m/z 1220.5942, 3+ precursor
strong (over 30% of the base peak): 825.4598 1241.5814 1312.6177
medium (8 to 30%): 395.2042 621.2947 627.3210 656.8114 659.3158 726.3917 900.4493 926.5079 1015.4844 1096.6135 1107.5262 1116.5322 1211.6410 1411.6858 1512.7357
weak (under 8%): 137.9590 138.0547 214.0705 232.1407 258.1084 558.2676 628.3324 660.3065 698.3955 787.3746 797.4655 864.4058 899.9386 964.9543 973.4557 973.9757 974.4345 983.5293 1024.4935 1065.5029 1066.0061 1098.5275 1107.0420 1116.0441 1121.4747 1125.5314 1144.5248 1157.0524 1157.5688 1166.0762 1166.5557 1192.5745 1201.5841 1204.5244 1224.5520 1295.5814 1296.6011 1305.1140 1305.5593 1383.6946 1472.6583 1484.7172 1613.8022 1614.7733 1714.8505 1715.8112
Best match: GRENGLVVTGIDGDTGQEFTTTVAPEDLQTYYGR 0.99
Chemical formula: C157H243N43O58 | Theoretical neutral mass: 3658.7387 Da | Error: +6.0 ppm | Matched intensity: 73% | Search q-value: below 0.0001 | From protein: TonB-dependent receptor plug (Celly_2339, F0RGV4) | Observed mass: 3658.761 Da
Annotation: 232.1407 y2, 395.2042 y3, 558.2676 y4, 659.3158 y5, 787.3746 y6, 1015.4844 y8, 1144.5248 y9, 1241.5814 y10, 621.2947 y10^2, 1312.6177 y11, 656.8114 y11^2, 1411.6858 y12, 1512.7357 y13, 627.3210 b6, 726.3917 b7, 825.4598 b8, 926.5079 b9, 983.5293 b10, 1096.6135 b11, 1211.6410 b12, 1383.6946 b14, 899.9386 b18^2, 1224.5520 y10-NH3, 1295.5814 y11-NH3, 964.9543 b19-NH3^2, 1065.5029 b21-H2O^2, 1066.0061 b21-NH3^2, 1116.0441 b22-H2O^2, 1116.5322 b22-NH3^2, 1201.5841 b24-NH3^2, 698.3955 a7, 797.4655 a8, 258.1084 internal-QE

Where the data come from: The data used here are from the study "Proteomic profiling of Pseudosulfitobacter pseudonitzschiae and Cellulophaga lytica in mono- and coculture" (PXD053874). The study's record names Cellulophaga lytica and Pseudosulfitobacter pseudonitzschiae. Experimental condition: material: cells from agar colonies; medium: RMAR agar (1.2% agar). The protease here was trypsin. Fragmentation: HCD; instrument: Orbitrap Exploris 480.